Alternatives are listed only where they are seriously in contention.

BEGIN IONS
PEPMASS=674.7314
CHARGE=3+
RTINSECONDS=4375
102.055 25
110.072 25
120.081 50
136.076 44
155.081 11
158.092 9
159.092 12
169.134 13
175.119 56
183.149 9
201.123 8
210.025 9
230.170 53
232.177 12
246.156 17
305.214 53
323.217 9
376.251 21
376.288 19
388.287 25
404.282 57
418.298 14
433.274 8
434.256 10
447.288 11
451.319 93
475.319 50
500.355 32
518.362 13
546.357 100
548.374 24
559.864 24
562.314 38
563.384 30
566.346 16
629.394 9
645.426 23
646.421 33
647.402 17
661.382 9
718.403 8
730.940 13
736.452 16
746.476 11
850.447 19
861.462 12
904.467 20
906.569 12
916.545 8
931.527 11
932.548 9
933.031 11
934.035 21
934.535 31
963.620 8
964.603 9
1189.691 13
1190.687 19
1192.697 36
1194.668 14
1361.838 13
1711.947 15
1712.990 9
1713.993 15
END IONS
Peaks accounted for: {"y1": 175.119, "y5": 906.569, "y7^2": 559.864, "y11^2": 730.940, "b1": 376.251, "b2": 447.288, "b3": 562.314, "b4": 661.382, "b5": 718.403, "b7": 904.467, "y1-17": 158.092, "imm E": 102.055, "cleaved tag": 305.214}
Possible peptides:
1. [TMTpro]-AADVGADLVGK[TMTpro]IER (99%)
Mods: a TMTpro tag on the N-terminus and a TMTpro tag on K11 | Molecular formula: C76[13C]14H154N20[15N]4O27 | Calculated mass: 2021.1766 Da | Cleavages seen: 8 of 13 | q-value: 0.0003 | Taxon: Arabidopsis thaliana | Precursor neutral mass: 2021.172 Da

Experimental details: Sample species: Arabidopsis thaliana. Sample conditions: material: seedlings; medium: MS solid medium. Proteolysis was carried out with trypsin. The peptide ions were fragmented by HCD; the mass spectrometer was Q Exactive HF.